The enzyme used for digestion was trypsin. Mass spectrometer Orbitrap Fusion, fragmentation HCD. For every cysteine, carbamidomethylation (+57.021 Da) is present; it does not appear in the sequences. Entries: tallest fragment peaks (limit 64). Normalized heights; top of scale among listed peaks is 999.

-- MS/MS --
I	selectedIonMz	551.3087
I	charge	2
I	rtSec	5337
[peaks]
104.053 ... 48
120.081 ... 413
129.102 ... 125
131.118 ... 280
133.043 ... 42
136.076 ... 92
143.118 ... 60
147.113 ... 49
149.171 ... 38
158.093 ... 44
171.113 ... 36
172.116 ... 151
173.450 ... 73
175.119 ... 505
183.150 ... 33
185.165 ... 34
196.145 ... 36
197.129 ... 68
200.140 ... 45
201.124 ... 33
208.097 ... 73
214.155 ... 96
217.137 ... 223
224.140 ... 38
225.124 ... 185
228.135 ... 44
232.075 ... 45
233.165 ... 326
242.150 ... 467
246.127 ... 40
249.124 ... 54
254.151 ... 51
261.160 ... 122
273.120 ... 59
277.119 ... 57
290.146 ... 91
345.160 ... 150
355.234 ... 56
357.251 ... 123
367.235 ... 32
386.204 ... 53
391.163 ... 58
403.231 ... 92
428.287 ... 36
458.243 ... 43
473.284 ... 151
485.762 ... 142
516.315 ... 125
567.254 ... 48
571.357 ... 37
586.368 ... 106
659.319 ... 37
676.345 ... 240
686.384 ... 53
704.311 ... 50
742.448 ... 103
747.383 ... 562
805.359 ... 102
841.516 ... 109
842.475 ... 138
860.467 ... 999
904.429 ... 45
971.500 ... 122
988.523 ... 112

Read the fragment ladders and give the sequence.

Precursor m/z = 551.3087, charge = 2+, neutral mass = 1100.603 Da.

y ladder (C-terminus first), start = water + proton (19.018):
y1 175.119: +156.101 = R
y2 290.146: +115.027 = D
y3 403.231: +113.085 = L/I
y4 516.315: +113.084 = L/I
y5 676.345: +160.030 = C(+57.02)
y6 747.383: +71.038 = A
y7 860.467: +113.084 = L/I
y8 988.523: +128.056 = Q
Last y ion to whole peptide (MH+): 113.09 = L/I

b series, N-terminal residue first, counted from a proton (1.007):
b2 242.150: +241.143 = a gap that could be L/I + Q
b3 355.234: +113.084 = L/I

The matched peptide reads IQLACLIDR and has a calculated mass of 1100.601 Da. Note that the steps do not separate L from I.

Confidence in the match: 0.99
Matched peaks:
ion	m/z
y1	175.119
y2	290.146
y3	403.231
y4	516.315
y5	676.345
y6	747.383
y7	860.467
y8	988.523
b2	242.150
b3	355.234
y1-NH3	158.093
y2-NH3	273.120
y3-NH3	386.204
y5-NH3	659.319
y8-NH3	971.500
y8-H2O^2	485.762
b2-H2O	224.140
b2-NH3	225.124
a2	214.155
internal AC	232.075
internal LAC	345.160
internal LACL	458.243
immonium C(cam)	133.043
Another precursor seems to contribute: FIVSLNAPIK (2+, m/z 551.34): y1 147.113, b2 261.160, y3 357.251, y4 428.287, y7 742.448, y8 841.516, b8 842.475